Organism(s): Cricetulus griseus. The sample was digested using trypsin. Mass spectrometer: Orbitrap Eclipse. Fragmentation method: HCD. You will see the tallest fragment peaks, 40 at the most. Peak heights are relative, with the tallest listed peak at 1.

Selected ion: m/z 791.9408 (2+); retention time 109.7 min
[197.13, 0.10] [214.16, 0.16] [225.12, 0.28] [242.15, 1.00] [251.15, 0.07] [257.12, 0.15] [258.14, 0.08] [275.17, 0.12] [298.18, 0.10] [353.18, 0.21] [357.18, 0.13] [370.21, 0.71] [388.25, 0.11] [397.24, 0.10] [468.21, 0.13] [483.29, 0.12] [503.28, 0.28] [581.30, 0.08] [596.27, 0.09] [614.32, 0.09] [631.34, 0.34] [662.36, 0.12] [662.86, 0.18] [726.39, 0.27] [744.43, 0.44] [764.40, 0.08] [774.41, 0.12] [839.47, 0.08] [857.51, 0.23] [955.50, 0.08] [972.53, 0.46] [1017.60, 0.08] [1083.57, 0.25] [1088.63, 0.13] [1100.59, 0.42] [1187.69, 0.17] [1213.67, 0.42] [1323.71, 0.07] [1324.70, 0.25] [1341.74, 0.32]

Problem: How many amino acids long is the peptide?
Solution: Peptide length = 13 residues.

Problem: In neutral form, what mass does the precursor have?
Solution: Neutral mass: 1581.867 Da; formula: (m/z − 1.00728) × 2.

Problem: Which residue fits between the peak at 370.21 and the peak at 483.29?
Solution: Gap of 113.08 observed, consistent with residue mass 113.08 for leucine or isoleucine (L/I).

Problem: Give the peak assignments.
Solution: 275.17 is y2 +QK, 388.25 is y3 +L, 503.28 is y4 +D, 631.34 is y5 +Q, 744.43 is y6 +L, 857.51 is y7 +I, 972.53 is y8 +D, 1100.59 is y9 +Q, 1213.67 is y10 +L, 1341.74 is y11 +Q, 242.15 is b2 +IQ, 370.21 is b3 +Q, 483.29 is b4 +L, 839.47 is b7 +QDI, 258.14 is y2-NH3, 614.32 is y5-NH3, 955.50 is y8-NH3, 1083.57 is y9-NH3, 1323.71 is y11-H2O, 1324.70 is y11-NH3, 662.36 is y11-H2O 2+, 662.86 is y11-NH3 2+, 726.39 is y12-H2O 2+, 225.12 is b2-NH3, 353.18 is b3-NH3, 214.16 is a2, 257.12 is int. QQ, 357.18 is int. LQD

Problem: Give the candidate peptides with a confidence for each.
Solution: IQQLQDILQDLQK
Est. probability: 99%

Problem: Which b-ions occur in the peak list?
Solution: b2, b3, b4 and b7.

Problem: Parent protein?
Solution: Ankycorbin isoform X1 (Rai14, A0A9J7J9M1), residues 430 to 442 (not unique: other genes encoding it, 1).